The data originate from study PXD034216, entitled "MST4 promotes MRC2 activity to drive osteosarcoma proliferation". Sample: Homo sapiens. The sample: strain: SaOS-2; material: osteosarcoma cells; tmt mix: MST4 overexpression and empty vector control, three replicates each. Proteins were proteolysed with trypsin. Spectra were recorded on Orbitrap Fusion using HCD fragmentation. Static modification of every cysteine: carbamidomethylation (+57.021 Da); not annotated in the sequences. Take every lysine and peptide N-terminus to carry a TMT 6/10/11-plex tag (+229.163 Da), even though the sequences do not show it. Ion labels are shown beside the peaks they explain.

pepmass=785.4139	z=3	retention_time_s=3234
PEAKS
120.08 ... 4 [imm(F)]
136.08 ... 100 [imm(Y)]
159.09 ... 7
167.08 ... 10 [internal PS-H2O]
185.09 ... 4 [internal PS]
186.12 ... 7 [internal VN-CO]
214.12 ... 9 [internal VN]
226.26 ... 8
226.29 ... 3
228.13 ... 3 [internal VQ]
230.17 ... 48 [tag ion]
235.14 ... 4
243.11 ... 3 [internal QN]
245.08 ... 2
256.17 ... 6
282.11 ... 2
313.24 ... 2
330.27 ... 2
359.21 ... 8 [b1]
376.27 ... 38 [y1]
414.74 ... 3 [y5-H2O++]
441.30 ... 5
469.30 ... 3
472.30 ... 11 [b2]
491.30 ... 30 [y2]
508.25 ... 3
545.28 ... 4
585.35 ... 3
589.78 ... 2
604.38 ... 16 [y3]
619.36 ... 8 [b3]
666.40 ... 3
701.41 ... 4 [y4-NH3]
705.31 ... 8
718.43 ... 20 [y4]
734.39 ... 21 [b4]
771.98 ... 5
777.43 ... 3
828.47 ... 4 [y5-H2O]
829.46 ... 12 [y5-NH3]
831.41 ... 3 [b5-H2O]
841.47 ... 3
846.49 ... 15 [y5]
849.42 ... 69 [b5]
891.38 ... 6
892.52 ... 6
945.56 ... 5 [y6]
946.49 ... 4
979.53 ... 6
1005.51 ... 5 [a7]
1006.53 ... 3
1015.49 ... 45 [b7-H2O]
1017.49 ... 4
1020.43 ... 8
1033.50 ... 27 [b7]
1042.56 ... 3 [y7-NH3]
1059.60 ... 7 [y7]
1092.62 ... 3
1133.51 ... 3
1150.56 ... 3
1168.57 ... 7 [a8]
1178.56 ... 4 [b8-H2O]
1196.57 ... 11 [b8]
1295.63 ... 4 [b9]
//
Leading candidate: ELFDDPSYVNVQNLDK - 0.99
Mods: only the fixed ones
Precursor mass error: -0.4 ppm
Intensity explained: 82%
Bonds covered: 14 of 15
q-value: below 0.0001
Observed mass: 2353.220 Da
Residues whose order the peaks leave open: P6-S7